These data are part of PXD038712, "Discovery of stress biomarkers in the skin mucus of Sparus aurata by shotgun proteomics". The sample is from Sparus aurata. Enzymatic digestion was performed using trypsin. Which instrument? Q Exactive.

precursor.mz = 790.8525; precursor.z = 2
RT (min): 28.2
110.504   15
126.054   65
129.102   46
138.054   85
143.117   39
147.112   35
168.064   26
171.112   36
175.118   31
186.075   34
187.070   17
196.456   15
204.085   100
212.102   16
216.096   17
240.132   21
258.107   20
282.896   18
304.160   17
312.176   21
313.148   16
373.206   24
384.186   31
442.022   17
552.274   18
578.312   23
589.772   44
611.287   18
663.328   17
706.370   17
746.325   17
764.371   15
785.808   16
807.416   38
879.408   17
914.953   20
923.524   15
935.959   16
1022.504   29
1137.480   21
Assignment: AVDSAEEDTSLNDSK
Assignment confidence: good
Modifications: none
Formula: C62H101N17O31
Calculated mass: 1579.6849 Da
Precursor error: +3.5 ppm
Backbone bonds with an ion: 6 of 14
Protein's organism: Sparus aurata
Measured neutral mass: 1579.690 Da
Fragment matches: [(129.102, "y1-H2O"), (143.117, "a2"), (147.112, "y1"), (171.112, "b2"), (663.328, "y6"), (746.325, "y14-H2O++"), (764.371, "y7"), (879.408, "y8"), (1137.480, "y10")]